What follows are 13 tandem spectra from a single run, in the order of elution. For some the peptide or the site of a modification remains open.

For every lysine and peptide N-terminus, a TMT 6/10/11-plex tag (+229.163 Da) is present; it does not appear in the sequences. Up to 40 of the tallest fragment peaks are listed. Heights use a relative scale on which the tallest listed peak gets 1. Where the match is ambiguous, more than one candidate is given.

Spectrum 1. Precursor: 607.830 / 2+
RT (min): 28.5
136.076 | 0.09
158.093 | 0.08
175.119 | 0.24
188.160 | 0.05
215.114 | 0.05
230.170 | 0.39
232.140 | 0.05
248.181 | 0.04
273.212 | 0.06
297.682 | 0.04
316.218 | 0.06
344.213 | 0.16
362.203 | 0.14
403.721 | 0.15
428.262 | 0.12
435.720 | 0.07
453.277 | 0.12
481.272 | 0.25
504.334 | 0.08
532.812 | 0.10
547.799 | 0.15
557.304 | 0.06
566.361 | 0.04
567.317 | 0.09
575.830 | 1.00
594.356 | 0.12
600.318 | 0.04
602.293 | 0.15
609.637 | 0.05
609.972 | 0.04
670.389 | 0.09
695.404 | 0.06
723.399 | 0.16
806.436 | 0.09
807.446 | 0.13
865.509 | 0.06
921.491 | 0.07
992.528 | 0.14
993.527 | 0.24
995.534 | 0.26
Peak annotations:
175.119,y1+
232.140,y2+
344.213,b1+
481.272,b2+
594.356,b3+
723.399,b4+
362.203,b4++
435.720,b5++
158.093,y1-NH3+
215.114,y2-NH3+
428.262,y4-CH4SO+
557.304,y5-CH4SO+
670.389,y6-CH4SO+
807.446,y7-CH4SO+
806.436,b5-CH4SO+
316.218,a1+
453.277,a2+
566.361,a3+
695.404,a4+
575.830,prec-CH4SO++
230.170,cleaved tag
Candidate: NHLEM[Oxidation]IGR, 99%
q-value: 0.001
Order taken from the database: none

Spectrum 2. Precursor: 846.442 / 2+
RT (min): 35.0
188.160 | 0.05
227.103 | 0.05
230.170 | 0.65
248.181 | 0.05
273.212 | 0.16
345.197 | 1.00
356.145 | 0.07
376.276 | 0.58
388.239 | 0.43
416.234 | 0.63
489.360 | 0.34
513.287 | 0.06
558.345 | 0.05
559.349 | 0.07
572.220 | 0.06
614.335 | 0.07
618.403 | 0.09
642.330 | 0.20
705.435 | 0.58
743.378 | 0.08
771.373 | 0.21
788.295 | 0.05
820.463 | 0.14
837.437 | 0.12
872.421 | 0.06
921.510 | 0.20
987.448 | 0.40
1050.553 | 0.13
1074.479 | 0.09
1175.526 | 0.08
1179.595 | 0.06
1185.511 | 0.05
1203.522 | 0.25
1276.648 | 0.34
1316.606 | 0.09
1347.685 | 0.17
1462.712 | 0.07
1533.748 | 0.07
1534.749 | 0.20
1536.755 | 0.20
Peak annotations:
376.276,y1+
489.360,y2+
618.403,y3+
705.435,y4+
820.463,y5+
921.510,y6+
1050.553,y7+
1179.595,y8+
1276.648,y9+
1347.685,y10+
345.197,b1+
416.234,b2+
513.287,b3+
642.330,b4+
771.373,b5+
872.421,b6+
987.448,b7+
1074.479,b8+
1203.522,b9+
1316.606,b10+
1185.511,b9-H2O+
388.239,a2+
614.335,a4+
743.378,a5+
1175.526,a9+
837.437,prec-H2O++
227.103,int. PE
356.145,int. PEE
572.220,int. PEETD
230.170,cleaved tag
Candidate: DAPEETDSEIK, 99%
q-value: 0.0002
Source protein: Titin (sls, Q9I7U4)
Residues: 15128-15138
Order taken from the database: none

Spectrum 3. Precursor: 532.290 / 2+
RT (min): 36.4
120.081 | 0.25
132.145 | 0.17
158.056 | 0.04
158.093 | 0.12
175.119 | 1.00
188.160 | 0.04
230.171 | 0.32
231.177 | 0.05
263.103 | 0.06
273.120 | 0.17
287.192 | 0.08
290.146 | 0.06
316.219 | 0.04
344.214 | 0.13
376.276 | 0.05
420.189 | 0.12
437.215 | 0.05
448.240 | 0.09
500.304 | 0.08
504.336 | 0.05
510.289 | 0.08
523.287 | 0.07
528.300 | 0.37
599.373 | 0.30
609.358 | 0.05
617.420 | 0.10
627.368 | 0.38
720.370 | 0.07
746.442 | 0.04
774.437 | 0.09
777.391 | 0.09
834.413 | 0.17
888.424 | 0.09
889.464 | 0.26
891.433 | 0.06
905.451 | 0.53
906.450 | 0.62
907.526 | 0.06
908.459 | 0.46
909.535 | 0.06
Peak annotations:
175.119,y1+
290.146,y2+
437.215,y3+
720.370,y6+
777.391,y7+
287.192,b1+
344.214,b2+
528.300,b4+
627.368,b5+
774.437,b6+
889.464,b7+
158.093,y1-NH3+
273.120,y2-NH3+
420.189,y3-NH3+
510.289,b4-H2O+
609.358,b5-H2O+
316.219,a2+
500.304,a4+
599.373,a5+
746.442,a6+
523.287,prec-H2O++
263.103,int. FD
120.081,imm(F)
230.171,cleaved tag
Candidate: GGPSVFDR, 99%
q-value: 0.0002
Order taken from the database: P3-S4

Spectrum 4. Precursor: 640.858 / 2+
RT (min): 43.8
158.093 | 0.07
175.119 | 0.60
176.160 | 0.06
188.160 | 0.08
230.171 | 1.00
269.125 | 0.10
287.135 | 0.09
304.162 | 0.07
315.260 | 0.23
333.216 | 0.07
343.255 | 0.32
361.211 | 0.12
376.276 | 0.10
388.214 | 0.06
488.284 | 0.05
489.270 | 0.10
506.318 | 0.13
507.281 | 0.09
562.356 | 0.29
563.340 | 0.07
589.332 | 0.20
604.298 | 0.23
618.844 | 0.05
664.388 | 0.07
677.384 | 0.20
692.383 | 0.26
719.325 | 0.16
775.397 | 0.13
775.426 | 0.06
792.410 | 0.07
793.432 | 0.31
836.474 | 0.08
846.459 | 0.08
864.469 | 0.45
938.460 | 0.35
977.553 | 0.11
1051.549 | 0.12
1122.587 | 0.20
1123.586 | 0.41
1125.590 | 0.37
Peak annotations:
175.119,y1+
304.162,y2+
488.284,y4+
589.332,y5+
775.397,y7+
938.460,y8+
343.255,b1+
506.318,b2+
563.340,b3+
692.383,b4+
793.432,b5+
864.469,b6+
977.553,b7+
158.093,y1-NH3+
287.135,y2-NH3+
775.426,b5-H2O+
846.459,b6-H2O+
315.260,a1+
664.388,a4+
836.474,a6+
230.171,cleaved tag
Candidate: LYGETAIER, 99%
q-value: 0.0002
Source protein: Bifunctional glutamate/proline--tRNA ligase (GluProRS, P28668)
Residues: 69-77
Order taken from the database: none

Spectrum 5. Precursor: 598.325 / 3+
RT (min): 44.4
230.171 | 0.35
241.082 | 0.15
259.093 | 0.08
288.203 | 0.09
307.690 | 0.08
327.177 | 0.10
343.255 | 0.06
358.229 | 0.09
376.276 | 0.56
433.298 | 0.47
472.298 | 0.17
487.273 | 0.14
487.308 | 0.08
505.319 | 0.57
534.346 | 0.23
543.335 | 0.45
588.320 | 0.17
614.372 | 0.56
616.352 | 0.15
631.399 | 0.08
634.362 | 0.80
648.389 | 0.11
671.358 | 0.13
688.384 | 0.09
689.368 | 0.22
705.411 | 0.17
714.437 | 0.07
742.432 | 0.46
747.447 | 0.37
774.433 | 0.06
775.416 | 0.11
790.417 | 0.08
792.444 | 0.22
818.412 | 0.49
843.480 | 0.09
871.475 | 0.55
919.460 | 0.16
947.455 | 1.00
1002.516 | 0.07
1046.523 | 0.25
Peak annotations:
376.276,y1+
505.319,y2+
634.362,y3+
747.447,y4+
358.229,b1+
487.273,b2+
588.320,b3+
689.368,b4+
818.412,b5+
947.455,b6+
1046.523,b7+
487.308,y2-H2O+
616.352,y3-H2O+
671.358,b4-H2O+
790.417,a5+
919.460,a6+
241.082,int. EE-H2O
259.093,int. EE
230.171,cleaved tag
Candidate: QETTEEVIEEK, 99%
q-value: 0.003
Source protein: Titin (sls, Q9I7U4)
Residues: 15288-15298
Order taken from the database: none
Likely also present: LEAAQEMSGNTGK (3+, m/z 598.66): y2+ 433.298, b2+ 472.298, y3+ 534.346, b3+ 543.335, b4+ 614.372, y4+ 648.389, y5+ 705.411, b5+ 742.432, y6+ 792.444, b6+ 871.475, b7+ 1002.516

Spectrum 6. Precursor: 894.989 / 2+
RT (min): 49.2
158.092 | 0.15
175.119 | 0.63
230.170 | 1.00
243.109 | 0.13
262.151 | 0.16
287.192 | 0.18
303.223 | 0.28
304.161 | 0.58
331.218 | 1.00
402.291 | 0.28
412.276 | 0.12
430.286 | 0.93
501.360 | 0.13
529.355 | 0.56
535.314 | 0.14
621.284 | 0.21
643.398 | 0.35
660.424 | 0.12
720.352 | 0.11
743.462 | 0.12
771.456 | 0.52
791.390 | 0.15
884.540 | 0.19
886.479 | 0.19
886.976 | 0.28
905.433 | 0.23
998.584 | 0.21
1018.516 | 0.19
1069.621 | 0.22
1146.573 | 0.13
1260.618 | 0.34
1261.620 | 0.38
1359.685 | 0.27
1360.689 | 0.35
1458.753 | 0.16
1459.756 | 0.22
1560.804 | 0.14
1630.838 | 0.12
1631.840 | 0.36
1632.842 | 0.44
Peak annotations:
175.119,y1+
304.161,y2+
621.284,y5+
720.352,y6+
791.390,y7+
905.433,y8+
1018.516,y9+
1146.573,y10+
1260.618,y11+
1359.685,y12+
1458.753,y13+
331.218,b1+
430.286,b2+
529.355,b3+
643.398,b4+
771.456,b5+
884.540,b6+
998.584,b7+
1069.621,b8+
158.092,y1-NH3+
412.276,b2-H2O+
303.223,a1+
402.291,a2+
501.360,a3+
743.462,a5+
886.479,prec-NH3++
243.109,int. NQ
230.170,cleaved tag
886.976,prec-NH3++ M+1
1261.620,y11+ M+1
1360.689,y12+ M+1
1459.756,y13+ M+1
Candidate: TVVNQLNAVSTEER, 99%
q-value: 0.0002
Source protein: AT02348p (UQCR-C2, Q9VV75)
Residues: 150-163
Order taken from the database: S10-E12

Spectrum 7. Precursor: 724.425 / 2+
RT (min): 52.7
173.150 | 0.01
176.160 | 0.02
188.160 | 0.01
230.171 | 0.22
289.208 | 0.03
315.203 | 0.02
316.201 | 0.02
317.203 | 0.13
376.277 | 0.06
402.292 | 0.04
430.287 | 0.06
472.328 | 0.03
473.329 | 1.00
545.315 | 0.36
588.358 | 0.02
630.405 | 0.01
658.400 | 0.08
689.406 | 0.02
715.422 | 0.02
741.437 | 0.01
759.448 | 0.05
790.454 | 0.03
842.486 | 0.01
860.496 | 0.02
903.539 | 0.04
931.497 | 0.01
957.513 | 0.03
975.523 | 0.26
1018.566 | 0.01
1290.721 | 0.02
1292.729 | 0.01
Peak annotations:
376.277,y1+
473.329,y2+
588.358,y3+
689.406,y4+
790.454,y5+
903.539,y6+
1018.566,y7+
317.203,b1+
430.287,b2+
545.315,b3+
658.400,b4+
759.448,b5+
860.496,b6+
975.523,b7+
741.437,b5-H2O+
842.486,b6-H2O+
957.513,b7-H2O+
289.208,a1+
402.292,a2+
630.405,a4+
715.422,prec-H2O++
230.171,cleaved tag
Candidate: SIDITTDPK, 99%
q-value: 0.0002
Source protein: A-kinase anchor protein 200 (Akap200, Q9VLL3)
Residues: 9-17
Order taken from the database: none

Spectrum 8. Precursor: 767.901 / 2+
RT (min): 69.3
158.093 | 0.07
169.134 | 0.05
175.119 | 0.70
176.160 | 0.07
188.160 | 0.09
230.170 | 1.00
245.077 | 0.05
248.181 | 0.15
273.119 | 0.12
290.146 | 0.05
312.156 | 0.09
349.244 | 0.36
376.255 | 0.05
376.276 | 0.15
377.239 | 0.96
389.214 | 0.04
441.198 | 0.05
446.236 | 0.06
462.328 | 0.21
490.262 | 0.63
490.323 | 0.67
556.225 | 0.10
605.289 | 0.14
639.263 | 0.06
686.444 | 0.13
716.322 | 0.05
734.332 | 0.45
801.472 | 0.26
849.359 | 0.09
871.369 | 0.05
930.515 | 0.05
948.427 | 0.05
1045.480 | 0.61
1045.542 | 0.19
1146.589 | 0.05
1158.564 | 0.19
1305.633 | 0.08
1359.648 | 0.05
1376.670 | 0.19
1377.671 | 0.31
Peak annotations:
175.119,y1+
290.146,y2+
389.214,y3+
490.262,y4+
605.289,y5+
734.332,y6+
849.359,y7+
948.427,y8+
1045.480,y9+
1158.564,y10+
377.239,b1+
490.323,b2+
686.444,b4+
801.472,b5+
930.515,b6+
1045.542,b7+
1146.589,b8+
158.093,y1-NH3+
273.119,y2-NH3+
716.322,y6-H2O+
349.244,a1+
462.328,a2+
245.077,int. DE
312.156,int. PVD
441.198,int. PVDE
556.225,int. PVDED
230.170,cleaved tag
Candidate: FLPVDEDTVDR, 99%
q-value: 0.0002
Source protein: Carbonic anhydrase (CAHbeta, Q9VHJ5)
Residues: 235-245
Order taken from the database: none

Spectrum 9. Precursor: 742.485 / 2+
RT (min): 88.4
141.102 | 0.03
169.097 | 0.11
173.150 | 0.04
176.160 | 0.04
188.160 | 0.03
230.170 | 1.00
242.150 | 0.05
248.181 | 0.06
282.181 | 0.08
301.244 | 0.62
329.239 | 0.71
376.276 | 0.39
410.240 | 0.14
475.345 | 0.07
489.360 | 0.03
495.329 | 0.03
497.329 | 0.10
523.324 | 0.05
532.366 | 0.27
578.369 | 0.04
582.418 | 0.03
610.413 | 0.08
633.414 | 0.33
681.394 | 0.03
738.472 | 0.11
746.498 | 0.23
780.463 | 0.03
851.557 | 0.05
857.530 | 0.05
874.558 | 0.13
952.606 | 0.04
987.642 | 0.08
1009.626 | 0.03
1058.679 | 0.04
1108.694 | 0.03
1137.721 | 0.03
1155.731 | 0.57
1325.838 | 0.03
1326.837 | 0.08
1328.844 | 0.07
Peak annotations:
376.276,y1+
475.345,y2+
532.366,y3+
633.414,y4+
746.498,y5+
874.558,y6+
987.642,y7+
1058.679,y8+
1155.731,y9+
578.369,y9++
329.239,b1+
497.329,b3+
610.413,b4+
738.472,b5+
851.557,b6+
952.606,b7+
1009.626,b8+
1108.694,b9+
857.530,y6-NH3+
1137.721,y9-H2O+
301.244,a1+
582.418,a4+
141.102,int. PA-CO
169.097,int. PA
242.150,int. LQ
282.181,int. PAL
410.240,int. PALQ
523.324,int. PALQL
230.170,cleaved tag
Candidate: VPALQLTGVK, 99%
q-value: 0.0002
Order taken from the database: none

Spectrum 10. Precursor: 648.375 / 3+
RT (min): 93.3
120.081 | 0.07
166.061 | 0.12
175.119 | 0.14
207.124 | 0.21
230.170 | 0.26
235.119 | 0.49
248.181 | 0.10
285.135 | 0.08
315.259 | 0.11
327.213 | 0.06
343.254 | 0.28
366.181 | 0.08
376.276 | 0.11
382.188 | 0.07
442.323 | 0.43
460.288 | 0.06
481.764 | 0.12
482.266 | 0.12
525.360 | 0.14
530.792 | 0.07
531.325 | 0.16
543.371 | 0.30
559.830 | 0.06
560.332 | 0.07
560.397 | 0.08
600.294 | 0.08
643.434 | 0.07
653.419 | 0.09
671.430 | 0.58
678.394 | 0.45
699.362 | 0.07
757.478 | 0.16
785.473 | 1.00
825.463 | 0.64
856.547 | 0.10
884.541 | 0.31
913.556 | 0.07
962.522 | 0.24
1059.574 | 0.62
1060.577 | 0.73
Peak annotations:
175.119,y1+
460.288,y4+
531.325,y5+
678.394,y6+
825.463,y7+
962.522,y8+
481.764,y8++
1059.574,y9+
343.254,b1+
442.323,b2+
543.371,b3+
671.430,b4+
785.473,b5+
884.541,b6+
559.830,b8++
525.360,b3-H2O+
653.419,b4-H2O+
315.259,a1+
643.434,a4+
757.478,a5+
856.547,a6+
207.124,int. PH-CO
235.119,int. PH
285.135,int. HF
366.181,int. FFA
382.188,int. PHF
600.294,int. PHFFA
699.362,int. PHFFAV
120.081,imm(F)
230.170,cleaved tag
482.266,y8++ M+1
560.332,b8++ M+1
1060.577,y9+ M+1
Candidate: IVTQNVPHFFAVVSR, 99%
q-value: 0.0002
Source protein: Ankyrin (Ank, Q24241)
Residues: 1064-1078
Order taken from the database: V12-S14

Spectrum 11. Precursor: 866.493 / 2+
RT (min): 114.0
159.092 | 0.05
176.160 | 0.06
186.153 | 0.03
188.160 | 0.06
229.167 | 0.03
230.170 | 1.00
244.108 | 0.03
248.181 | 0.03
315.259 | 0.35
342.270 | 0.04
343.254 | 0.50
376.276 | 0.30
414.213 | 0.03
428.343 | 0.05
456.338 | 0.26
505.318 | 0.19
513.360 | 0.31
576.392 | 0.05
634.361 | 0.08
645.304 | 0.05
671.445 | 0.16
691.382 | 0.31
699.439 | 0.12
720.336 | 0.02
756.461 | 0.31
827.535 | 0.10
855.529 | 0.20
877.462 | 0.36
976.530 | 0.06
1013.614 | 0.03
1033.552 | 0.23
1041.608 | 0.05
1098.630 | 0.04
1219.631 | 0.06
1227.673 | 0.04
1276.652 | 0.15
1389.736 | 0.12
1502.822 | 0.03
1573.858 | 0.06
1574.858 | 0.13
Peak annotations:
376.276,y1+
505.318,y2+
634.361,y3+
691.382,y4+
877.462,y5+
976.530,y6+
1033.552,y7+
1219.631,y8+
1276.652,y9+
1389.736,y10+
343.254,b1+
456.338,b2+
513.360,b3+
699.439,b4+
756.461,b5+
855.529,b6+
1041.608,b7+
1098.630,b8+
1227.673,b9+
315.259,a1+
428.343,a2+
671.445,a4+
827.535,a6+
1013.614,a7+
244.108,int. GW
414.213,int. LGWG
159.092,imm(W)
230.170,cleaved tag
Candidate: ILGWGVWGEEK, 99%
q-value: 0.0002
Source protein: Cathepsin B, isoform A (CtsB, Q9VY87)
Residues: 288-298
Order taken from the database: none

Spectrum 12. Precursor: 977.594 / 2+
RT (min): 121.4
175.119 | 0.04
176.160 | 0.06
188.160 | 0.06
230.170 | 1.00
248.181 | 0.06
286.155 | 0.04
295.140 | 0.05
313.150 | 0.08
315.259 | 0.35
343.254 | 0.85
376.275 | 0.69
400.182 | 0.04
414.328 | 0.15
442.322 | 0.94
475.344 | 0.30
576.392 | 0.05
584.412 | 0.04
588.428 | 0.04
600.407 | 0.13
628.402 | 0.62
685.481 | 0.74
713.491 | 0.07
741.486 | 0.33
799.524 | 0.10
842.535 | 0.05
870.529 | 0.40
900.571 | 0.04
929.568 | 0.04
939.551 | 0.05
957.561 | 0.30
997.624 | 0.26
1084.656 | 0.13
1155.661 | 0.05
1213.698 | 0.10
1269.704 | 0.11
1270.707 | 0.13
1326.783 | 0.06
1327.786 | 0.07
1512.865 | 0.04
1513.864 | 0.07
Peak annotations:
376.275,y1+
475.344,y2+
588.428,y3+
685.481,y4+
799.524,y5+
900.571,y6+
997.624,y7+
1084.656,y8+
1213.698,y9+
1326.783,y10+
1512.865,y11+
343.254,b1+
442.322,b2+
628.402,b3+
741.486,b4+
870.529,b5+
957.561,b6+
1155.661,b8+
1269.704,b9+
939.551,b6-H2O+
315.259,a1+
414.328,a2+
600.407,a3+
713.491,a4+
842.535,a5+
929.568,a6+
286.155,int. VW
295.140,int. PTN-H2O
313.150,int. PTN
400.182,int. SPTN
230.170,cleaved tag
1270.707,b9+ M+1
1327.786,y10+ M+1
1513.864,y11+ M+1
Candidate: LVWIESPTNPLVK, 99%
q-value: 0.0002
Source protein: cystathionine gamma-lyase (Cth, O97121)
Residues: 145-157
Order taken from the database: none

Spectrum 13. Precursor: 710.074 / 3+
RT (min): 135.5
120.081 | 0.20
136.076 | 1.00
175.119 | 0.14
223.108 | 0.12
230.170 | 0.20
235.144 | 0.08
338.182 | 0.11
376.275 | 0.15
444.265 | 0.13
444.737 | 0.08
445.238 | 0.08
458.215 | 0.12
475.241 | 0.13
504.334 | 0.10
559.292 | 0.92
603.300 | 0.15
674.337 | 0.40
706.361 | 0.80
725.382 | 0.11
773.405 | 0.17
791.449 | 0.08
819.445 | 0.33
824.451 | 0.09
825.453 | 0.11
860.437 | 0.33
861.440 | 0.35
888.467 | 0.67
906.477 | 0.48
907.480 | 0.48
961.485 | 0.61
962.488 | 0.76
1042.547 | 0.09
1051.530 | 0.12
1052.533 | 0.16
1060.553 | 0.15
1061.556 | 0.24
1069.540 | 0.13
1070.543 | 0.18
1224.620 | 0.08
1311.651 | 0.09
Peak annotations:
376.275,y1+
504.334,y2+
725.382,b4+
824.451,b5+
444.265,y6-NH3++
906.477,b6-NH3+
120.081,imm(F)
136.076,imm(Y)
230.170,cleaved tag
907.480,b6-NH3+ M+1
Candidate: AYFNVVSDVLTSVQK, 65%
Likely also present: VDDFLSYVTSVAQHYR (3+, m/z 710.37): y1+ 175.119, y2+ 338.182, y3+ 475.241, b3+ 559.292, y4+ 603.300, y5+ 674.337, b4+ 706.361, y6+ 773.405, b5+ 819.445, y7+ 860.437, y8+ 961.485, y9+ 1060.553, b7+ 1069.540

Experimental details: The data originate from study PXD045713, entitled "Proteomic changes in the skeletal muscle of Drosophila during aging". Sample from Drosophila melanogaster. The sample: run type: fraction series; strain: w1118; material: thorax (skeletal muscle), male; mixed conditions: age 1 week and 8 weeks; fraction: 15. Digested with trypsin. Tandem mass spectra were obtained on Orbitrap Fusion by means of HCD fragmentation.